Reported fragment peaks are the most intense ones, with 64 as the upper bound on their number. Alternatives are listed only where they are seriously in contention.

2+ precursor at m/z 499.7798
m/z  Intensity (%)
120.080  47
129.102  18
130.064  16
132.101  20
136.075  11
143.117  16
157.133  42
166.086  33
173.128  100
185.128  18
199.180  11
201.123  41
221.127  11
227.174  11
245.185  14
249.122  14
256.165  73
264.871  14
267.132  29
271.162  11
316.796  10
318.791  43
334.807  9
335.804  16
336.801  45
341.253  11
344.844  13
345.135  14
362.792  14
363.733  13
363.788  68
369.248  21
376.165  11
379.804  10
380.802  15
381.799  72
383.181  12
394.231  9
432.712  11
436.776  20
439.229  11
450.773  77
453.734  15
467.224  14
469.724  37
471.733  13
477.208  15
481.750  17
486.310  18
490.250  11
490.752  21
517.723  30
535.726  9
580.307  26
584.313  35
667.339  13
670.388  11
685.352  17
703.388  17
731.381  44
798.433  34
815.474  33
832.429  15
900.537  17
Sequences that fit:
1) SLLESHISL (0.55)
2) SLTIDHSLI (0.30)
Observed mass: 997.545 Da
Peak annotations (best match): 173.128 (a2), 201.123 (b2), 798.433 (y7), 132.101 (y1), 685.352 (y6), 667.339 (b6)

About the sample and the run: Sample species: Homo sapiens. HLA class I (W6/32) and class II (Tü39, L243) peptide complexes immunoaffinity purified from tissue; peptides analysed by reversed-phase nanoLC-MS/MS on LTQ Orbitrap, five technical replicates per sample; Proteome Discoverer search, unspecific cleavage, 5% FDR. Sample details: material: tumor tissue; clinical group: clear cell renal cell carcinoma; extract: HLA class I peptides (W6/32 immunoprecipitation). Protease: none. Instrument: LTQ Orbitrap (fragmentation by HCD).